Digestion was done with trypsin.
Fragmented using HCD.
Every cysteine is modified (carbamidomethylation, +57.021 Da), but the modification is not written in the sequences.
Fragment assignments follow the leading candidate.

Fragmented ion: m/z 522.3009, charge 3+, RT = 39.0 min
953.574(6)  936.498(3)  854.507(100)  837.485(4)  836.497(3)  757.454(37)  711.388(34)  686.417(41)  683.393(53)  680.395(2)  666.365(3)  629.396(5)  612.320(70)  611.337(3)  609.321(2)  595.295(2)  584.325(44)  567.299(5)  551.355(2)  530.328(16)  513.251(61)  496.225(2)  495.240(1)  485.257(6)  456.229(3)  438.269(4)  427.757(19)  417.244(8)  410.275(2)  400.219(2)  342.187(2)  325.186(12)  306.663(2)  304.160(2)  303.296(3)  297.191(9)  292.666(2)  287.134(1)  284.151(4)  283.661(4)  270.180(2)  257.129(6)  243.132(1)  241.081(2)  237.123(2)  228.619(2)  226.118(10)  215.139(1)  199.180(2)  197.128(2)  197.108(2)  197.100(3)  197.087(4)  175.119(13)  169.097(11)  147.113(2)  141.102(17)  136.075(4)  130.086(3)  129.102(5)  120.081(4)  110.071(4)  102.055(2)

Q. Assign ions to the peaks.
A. 854.507 [y8] | 612.320 [b7] | 513.251 [b6] | 683.393 [a8] | 584.325 [a7] | 686.417 [y6] | 757.454 [y7] | 711.388 [b8] | 427.757 [y8++] | 141.102 [internal PA-CO] | 530.328 [y4] | 175.119 [y1] | 325.186 [internal VPAG] | 169.097 [internal PA] | 226.118 [internal PAG] | 417.244 [y3] | 257.129 [b6++] | 953.574 [y9] | 485.257 [a6] | 629.396 [y5] | 438.269 [internal PAGVI] | 837.485 [y8-NH3] | 456.229 [b5] | 197.100 [b2-NH3] | 836.497 [y8-H2O] | 936.498 [b11] | 400.219 [y3-NH3] | 342.187 [b4] | 304.160 [y2] | 551.355 [internal PAGVIL] | 102.055 [immonium E] | 228.619 [b5++] | 306.663 [b7++] | 496.225 [b6-NH3] | 270.180 [internal GVI] | 197.128 [internal VP] | 595.295 [b7-NH3] | 215.139 [internal LE-CO] | 287.134 [y2-NH3] | 495.240 [b6-H2O] | 243.132 [internal LE]

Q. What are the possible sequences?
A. RGAGNGVVPAGVILER
Estimated confidence: firm, 99%